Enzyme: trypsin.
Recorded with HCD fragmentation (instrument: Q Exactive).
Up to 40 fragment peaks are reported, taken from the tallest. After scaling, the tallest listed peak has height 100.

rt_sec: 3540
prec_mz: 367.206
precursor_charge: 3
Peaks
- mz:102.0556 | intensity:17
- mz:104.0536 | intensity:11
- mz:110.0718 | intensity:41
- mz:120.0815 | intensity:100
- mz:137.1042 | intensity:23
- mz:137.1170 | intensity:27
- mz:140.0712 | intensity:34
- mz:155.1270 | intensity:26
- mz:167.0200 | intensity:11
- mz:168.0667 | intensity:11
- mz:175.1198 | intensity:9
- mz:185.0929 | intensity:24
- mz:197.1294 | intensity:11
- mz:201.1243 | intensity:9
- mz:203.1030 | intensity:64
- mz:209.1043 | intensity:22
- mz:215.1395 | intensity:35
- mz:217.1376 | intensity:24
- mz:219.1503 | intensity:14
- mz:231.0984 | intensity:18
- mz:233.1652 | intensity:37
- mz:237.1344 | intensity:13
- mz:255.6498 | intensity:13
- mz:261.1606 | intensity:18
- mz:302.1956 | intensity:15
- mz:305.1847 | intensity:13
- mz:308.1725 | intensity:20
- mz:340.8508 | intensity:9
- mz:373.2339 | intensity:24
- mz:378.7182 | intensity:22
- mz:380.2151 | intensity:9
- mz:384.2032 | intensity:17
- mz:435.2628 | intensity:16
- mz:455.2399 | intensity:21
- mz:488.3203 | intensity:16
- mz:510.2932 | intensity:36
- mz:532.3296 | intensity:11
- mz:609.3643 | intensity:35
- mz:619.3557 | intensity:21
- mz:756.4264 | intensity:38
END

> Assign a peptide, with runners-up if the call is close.
TELFVHAFK(+8.01) - 99%

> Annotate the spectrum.
| m/z | ion |
|---|---|
| 102.0556 | imm E |
| 110.0718 | imm H |
| 120.0815 | imm F |
| 137.1170 | y1-H2O |
| 155.1270 | y1 |
| 203.1030 | a2 |
| 209.1043 | internal HA |
| 231.0984 | b2 |
| 233.1652 | internal LF-CO |
| 237.1344 | internal VH |
| 255.6498 | y4 2+ |
| 261.1606 | internal LF |
| 302.1956 | y2 |
| 305.1847 | y5 2+ |
| 308.1725 | internal VHA |
| 373.2339 | y3 |
| 378.7182 | y6 2+ |
| 384.2032 | internal FVH |
| 435.2628 | y7 2+ |
| 455.2399 | internal FVHA |
| 510.2932 | y4 |
| 609.3643 | y5 |
| 756.4264 | y6 |

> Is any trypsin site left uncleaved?
No.